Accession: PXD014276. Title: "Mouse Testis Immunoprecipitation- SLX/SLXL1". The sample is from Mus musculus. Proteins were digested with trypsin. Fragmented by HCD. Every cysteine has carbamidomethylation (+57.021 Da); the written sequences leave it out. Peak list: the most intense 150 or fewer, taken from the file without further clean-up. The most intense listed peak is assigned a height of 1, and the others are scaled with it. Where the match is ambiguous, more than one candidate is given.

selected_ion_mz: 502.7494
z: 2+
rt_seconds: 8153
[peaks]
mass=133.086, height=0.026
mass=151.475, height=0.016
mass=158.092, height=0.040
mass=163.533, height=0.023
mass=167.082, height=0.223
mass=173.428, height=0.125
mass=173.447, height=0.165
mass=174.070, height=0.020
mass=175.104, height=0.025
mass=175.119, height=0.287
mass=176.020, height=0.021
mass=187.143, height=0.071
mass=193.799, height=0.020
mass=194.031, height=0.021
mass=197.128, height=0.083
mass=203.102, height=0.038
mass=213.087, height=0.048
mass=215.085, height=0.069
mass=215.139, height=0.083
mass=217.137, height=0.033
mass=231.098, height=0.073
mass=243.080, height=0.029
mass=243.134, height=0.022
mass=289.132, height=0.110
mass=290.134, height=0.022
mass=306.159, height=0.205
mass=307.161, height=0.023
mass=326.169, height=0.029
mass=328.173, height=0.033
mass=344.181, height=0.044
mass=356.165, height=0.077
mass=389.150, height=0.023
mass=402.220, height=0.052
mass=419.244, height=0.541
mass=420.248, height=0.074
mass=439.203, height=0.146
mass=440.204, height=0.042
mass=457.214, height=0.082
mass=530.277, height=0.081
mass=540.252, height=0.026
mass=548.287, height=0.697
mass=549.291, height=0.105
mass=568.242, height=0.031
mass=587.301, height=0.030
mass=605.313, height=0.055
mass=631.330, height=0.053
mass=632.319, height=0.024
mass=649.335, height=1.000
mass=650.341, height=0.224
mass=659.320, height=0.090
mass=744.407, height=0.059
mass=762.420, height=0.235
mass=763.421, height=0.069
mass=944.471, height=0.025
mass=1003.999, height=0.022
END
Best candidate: [Gln->pyro-Glu]-QMLTELMR
Confidence: confident
Backbone bonds with an ion: 6 of 7 | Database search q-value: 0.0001 | Protein: Pericentriolar material 1 protein (Pcm1, Q9R0L6) | Taxon: Mus musculus | Precursor neutral mass: 1003.484 Da | Residues whose order the peaks leave open: Q1-M2
Marked peaks: y1-NH3 158.092, y1 175.119, int(LT-CO) 187.143, int(LT-H2O) 197.128, int(TE-CO) 203.102, int(TE-H2O) 213.087, a2 215.085, int(LT) 215.139, int(TE) 231.098, b2 243.080, int(EL) 243.134, y2-NH3 289.132, y2-NH3 M+1 290.134, y2 306.159, y2 M+1 307.161, int(LTE-H2O) 326.169, a3 328.173, int(LTE) 344.181, b3 356.165, y3-NH3 402.220, y3 419.244, y3 M+1 420.248, b4-H2O 439.203, b4-H2O M+1 440.204, b4 457.214, y4-H2O 530.277, y4 548.287, y4 M+1 549.291, b5-H2O 568.242, y5-H2O 631.330, y5 649.335, y5 M+1 650.341, y6-H2O 744.407, y6 762.420, y6 M+1 763.421